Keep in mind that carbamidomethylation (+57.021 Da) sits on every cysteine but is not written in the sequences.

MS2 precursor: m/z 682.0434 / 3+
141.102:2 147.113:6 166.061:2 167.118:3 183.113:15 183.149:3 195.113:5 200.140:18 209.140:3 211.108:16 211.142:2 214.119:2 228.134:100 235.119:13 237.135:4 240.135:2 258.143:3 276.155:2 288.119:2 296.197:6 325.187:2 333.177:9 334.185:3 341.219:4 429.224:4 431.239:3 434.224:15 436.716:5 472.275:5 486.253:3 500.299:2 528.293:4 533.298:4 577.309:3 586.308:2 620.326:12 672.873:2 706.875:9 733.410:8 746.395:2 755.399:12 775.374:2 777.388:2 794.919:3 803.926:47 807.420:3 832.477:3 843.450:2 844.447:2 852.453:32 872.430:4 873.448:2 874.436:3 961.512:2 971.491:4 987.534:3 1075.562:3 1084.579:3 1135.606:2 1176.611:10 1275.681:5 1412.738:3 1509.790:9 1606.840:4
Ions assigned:
ion	m/z
y1+	147.113
int PP-CO	167.118
int IP-CO	183.149
int PP	195.113
a2+	200.140
int HV-CO	209.140
b2-NH3+	211.108
int IP	211.142
b2+	228.134
int PH	235.119
int HV	237.135
y2-H2O+	258.143
y2+	276.155
int TGE	288.119
int NIP	325.187
y3+	333.177
int PHV	334.185
b3+	341.219
int PPPH	429.224
int PPHV	431.239
y4+	434.224
int PPPHV	528.293
y5+	533.298
y6+	620.326
y13++	706.875
y7+	733.410
y14-H2O++	746.395
y14++	755.399
y15-H2O++	794.919
y15++	803.926
y8+	832.477
y16-H2O++	843.450
y16++	852.453
y9+	961.512
y10+	1075.562
y11+	1176.611
y12+	1275.681
y13+	1412.738
y14+	1509.790
y15+	1606.840
ID: INIPPPHVTNEVISVTGEK (confidence 99%)
Precursor error: +4.1 ppm | Share of listed intensity explained: 83% | Backbone bonds with an ion: 17 of 18 | Species: Caenorhabditis elegans | Neutral mass: 2043.108 Da | Stretches of unproven order: I1-N2

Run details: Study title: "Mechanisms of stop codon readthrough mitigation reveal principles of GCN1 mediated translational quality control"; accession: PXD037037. Species in the dataset: Caenorhabditis elegans and Homo sapiens. Enzyme: trypsin. Precursors were fragmented using HCD; instrument: Q Exactive HF.